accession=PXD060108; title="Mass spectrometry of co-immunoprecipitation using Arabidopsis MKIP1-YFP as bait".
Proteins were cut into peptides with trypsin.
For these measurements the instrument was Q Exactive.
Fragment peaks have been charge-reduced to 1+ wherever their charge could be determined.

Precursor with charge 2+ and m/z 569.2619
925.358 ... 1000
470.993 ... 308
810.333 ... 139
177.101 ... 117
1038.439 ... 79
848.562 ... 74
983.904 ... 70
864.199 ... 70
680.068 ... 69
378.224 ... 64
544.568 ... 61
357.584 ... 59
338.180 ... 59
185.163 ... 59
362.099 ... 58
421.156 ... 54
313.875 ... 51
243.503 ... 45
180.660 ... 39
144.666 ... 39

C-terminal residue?
Arginine, R.

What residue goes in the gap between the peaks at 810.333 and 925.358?
Peak-to-peak difference 115.025; matches aspartate (D), residue mass 115.027.

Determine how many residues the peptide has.
Residue count: 9.

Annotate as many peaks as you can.
338.180: y2; 810.333: y6; 925.358: y7; 1038.439: y8; 185.163: a2

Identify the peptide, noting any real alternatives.
VLDENNDYR
Probability correct: 99%

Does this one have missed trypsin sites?
Zero missed sites.

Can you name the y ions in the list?
y2, y6, y7 and y8.

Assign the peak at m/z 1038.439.
The m/z 1038.439 peak is y8, meaning the last 8 residues (LDENNDYR), charge 1+.